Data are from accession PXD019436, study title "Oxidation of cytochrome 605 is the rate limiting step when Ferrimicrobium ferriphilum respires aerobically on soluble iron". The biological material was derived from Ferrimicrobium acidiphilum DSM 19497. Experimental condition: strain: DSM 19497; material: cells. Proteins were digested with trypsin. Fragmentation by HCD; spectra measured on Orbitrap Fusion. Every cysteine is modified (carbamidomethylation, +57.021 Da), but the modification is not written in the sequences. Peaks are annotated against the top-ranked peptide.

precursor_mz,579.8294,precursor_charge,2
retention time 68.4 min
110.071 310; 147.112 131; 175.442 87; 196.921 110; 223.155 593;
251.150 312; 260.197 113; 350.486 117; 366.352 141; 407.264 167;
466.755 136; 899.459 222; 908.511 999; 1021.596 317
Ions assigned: [(147.112, "y1 +K"), (260.197, "y2 +I"), (407.264, "y3 +F"), (908.511, "y8"), (1021.596, "y9 +I"), (251.150, "b2 +HI"), (899.459, "b8"), (223.155, "a2"), (110.071, "imm(H)")]
Best hit: HIATDLTFIK
How sure: very strong
Runners-up: n/a
Precursor mass error: -0.2 ppm
Backbone bonds with an ion: 5 of 9
Protein: Putative ABC transporter-binding protein (FEAC_27220, A0A0D8FQH5)
Species: Ferrimicrobium acidiphilum
Stretches of unproven order: A3-T7